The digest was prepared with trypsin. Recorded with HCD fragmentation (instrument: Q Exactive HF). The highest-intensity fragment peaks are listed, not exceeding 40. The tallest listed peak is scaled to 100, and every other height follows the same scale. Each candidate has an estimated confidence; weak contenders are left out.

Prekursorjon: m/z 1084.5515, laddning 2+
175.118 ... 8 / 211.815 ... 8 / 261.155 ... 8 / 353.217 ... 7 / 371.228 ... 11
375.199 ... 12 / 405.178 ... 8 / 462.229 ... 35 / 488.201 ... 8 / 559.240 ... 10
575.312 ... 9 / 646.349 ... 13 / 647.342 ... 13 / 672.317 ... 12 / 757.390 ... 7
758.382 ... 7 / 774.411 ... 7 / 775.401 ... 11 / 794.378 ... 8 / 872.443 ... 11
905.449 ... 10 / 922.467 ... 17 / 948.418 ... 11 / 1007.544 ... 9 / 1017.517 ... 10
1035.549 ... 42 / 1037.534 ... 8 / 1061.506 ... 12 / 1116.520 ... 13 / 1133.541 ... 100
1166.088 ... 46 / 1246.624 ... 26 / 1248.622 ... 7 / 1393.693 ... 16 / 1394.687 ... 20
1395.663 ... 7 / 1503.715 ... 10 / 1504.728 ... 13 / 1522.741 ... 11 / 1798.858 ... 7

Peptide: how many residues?
The peptide has 18 residues.

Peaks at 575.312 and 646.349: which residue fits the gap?
The gap amounts to 71.037; the matching residue is alanine (A) at residue mass 71.037.

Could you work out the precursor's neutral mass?
Neutral mass: 2167.088 Da; formula: (m/z − 1.00728) × 2.

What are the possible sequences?
KIEFEQFLPMMQAISNNK
P(correct): 99%
Lower-ranked matches: n/a

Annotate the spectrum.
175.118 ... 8 unassigned / 211.815 ... 8 unassigned / 261.155 ... 8 y2 / 353.217 ... 7 b3-H2O / 371.228 ... 11 b3
375.199 ... 12 y3 / 405.178 ... 8 internal FEQ / 462.229 ... 35 y4 / 488.201 ... 8 internal PMMQ / 559.240 ... 10 unassigned
575.312 ... 9 y5 / 646.349 ... 13 y6 / 647.342 ... 13 b5 / 672.317 ... 12 internal PMMQAI / 757.390 ... 7 b6-H2O
758.382 ... 7 unassigned / 774.411 ... 7 y7 / 775.401 ... 11 b6 / 794.378 ... 8 unassigned / 872.443 ... 11 unassigned
905.449 ... 10 y8 / 922.467 ... 17 b7 / 948.418 ... 11 unassigned / 1007.544 ... 9 unassigned / 1017.517 ... 10 unassigned
1035.549 ... 42 b8 / 1037.534 ... 8 unassigned / 1061.506 ... 12 unassigned / 1116.520 ... 13 y10-NH3 / 1133.541 ... 100 y10
1166.088 ... 46 unassigned / 1246.624 ... 26 y11 / 1248.622 ... 7 unassigned / 1393.693 ... 16 y12 / 1394.687 ... 20 b11
1395.663 ... 7 unassigned / 1503.715 ... 10 unassigned / 1504.728 ... 13 b12-H2O / 1522.741 ... 11 b12 / 1798.858 ... 7 unassigned